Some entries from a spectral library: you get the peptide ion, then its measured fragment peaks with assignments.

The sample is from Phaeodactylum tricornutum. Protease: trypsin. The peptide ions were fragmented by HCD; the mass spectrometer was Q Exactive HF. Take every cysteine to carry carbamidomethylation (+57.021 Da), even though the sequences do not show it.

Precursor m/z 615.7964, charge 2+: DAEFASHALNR
• [101.071] 18
• [102.055] 19 "immonium E"
• [110.071] 24 "immonium H"
• [115.087] 8
• [120.081] 11 "immonium F"
• [127.087] 5
• [129.102] 30
• [130.086] 7
• [136.076] 28
• [141.066] 5
• [142.224] 5
• [147.113] 19
• [159.076] 29 "a2"
• [159.090] 8
• [170.737] 4
• [175.119] 30 "y1"
• [180.101] 5
• [187.071] 32 "b2"
• [187.144] 4
• [210.397] 8
• [211.144] 8
• [217.081] 11
• [229.119] 8
• [230.114] 6
• [237.688] 4
• [240.135] 5
• [285.424] 5
• [302.180] 6
• [305.674] 7 "y5^2"
• [312.153] 5
• [316.113] 22 "b3"
• [330.163] 8
• [341.144] 9
• [390.234] 6
• [442.746] 5
• [610.344] 7 "y5"
• [640.314] 6
• [697.373] 24 "y6"
• [726.356] 6
• [733.350] 6
• [758.414] 100
• [768.402] 29
• [769.375] 20
• [832.410] 5
• [915.475] 11 "y8"
• [1138.602] 5
Confidence in the match: confident, 99%

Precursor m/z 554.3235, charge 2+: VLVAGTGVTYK
• [101.072] 6
• [102.056] 5
• [110.071] 7
• [115.087] 7
• [120.081] 32
• [127.087] 5
• [129.102] 47 "y1-18"
• [130.086] 20 "y1-17"
• [136.076] 44 "immonium Y"
• [141.102] 6
• [143.118] 8
• [145.097] 25
• [147.113] 29 "y1"
• [157.097] 6
• [157.133] 11
• [158.808] 5
• [166.053] 5
• [171.113] 17
• [173.092] 20
• [175.119] 29
• [185.091] 5
• [185.165] 100 "a2"
• [197.129] 5
• [199.181] 6
• [204.136] 5
• [210.505] 8
• [213.160] 51 "b2"
• [218.150] 6
• [219.150] 6
• [225.158] 6
• [240.136] 7
• [244.165] 4
• [255.146] 8
• [263.106] 20
• [270.181] 17
• [272.171] 10
• [302.190] 7
• [310.177] 4 "y2"
• [325.223] 5
• [411.223] 9 "y3"
• [456.292] 5
• [486.271] 8
• [527.331] 10
• [531.286] 19
• [556.309] 7
• [613.329] 29
• [620.316] 6
• [624.383] 37
• [644.108] 5
• [649.331] 17
• [660.329] 9
• [725.384] 9 "y7"
• [728.361] 16
• [773.410] 9
• [777.384] 6
• [796.411] 19
• [825.108] 6
• [841.443] 7
• [895.480] 11 "y9"
• [929.501] 5
• [1024.620] 5
Confidence in the match: confident, 99%

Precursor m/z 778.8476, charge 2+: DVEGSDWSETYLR
• [101.072] 2
• [102.056] 7 "immonium E"
• [103.270] 2
• [112.087] 2 "immonium R-17"
• [120.081] 11
• [127.087] 9
• [129.103] 9
• [130.065] 2
• [130.087] 2
• [136.076] 9 "immonium Y"
• [141.066] 2
• [142.087] 7
• [147.113] 4
• [157.134] 2
• [158.093] 2 "y1-17"
• [159.077] 8
• [159.092] 13 "immonium W"
• [169.062] 3
• [169.098] 6
• [169.134] 2
• [175.119] 46 "y1"
• [175.136] 2
• [181.098] 2
• [183.149] 2
• [185.092] 2
• [185.130] 2
• [185.165] 10
• [187.072] 26
• [187.093] 2
• [187.108] 100 "a2"
• [187.128] 3
• [197.129] 3
• [199.181] 7
• [201.124] 2 "internal VE-28"
• [204.135] 2
• [212.104] 2
• [213.087] 3
• [213.160] 7
• [215.103] 29 "b2"
• [227.175] 7
• [229.120] 5 "internal VE"
• [230.115] 2
• [240.097] 1
• [255.135] 2
• [256.093] 3
• [265.119] 2 "internal TY"
• [271.175] 2 "y2-17"
• [272.161] 15
• [273.122] 1
• [286.140] 3 "internal VEG"
• [288.204] 6 "y2"
• [290.149] 2
• [300.124] 2
• [300.156] 77
• [300.195] 2
• [302.201] 2
• [307.106] 2
• [312.156] 5
• [314.137] 2
• [325.115] 2
• [328.187] 8
• [344.147] 2 "b3"
• [353.113] 2
• [371.121] 8
• [371.230] 2
• [385.247] 2
• [389.131] 6 "internal EGSD"
• [389.216] 2
• [399.223] 2
• [413.243] 15
• [451.268] 7 "y3"
• [487.093] 1
• [552.314] 16 "y4"
• [600.298] 2
• [618.323] 30
• [681.358] 13 "y5"
• [733.347] 10
• [755.354] 2
• [768.389] 34 "y6"
• [832.425] 2
• [911.470] 4
• [912.446] 2
• [929.470] 97
• [932.466] 2
• [954.472] 31 "y7"
• [1003.498] 2
• [1027.484] 2
• [1044.495] 31
• [1069.497] 13 "y8"
• [1143.562] 18
• [1156.531] 7 "y9"
• [1195.546] 2 "y10-18"
• [1196.529] 2 "y10-17"
• [1213.550] 27 "y10"
• [1256.653] 8
• [1307.573] 2
• [1324.577] 6 "y11-18"
• [1325.606] 4
• [1326.588] 2
• [1342.592] 12 "y11"
Confidence in the match: confident, 99%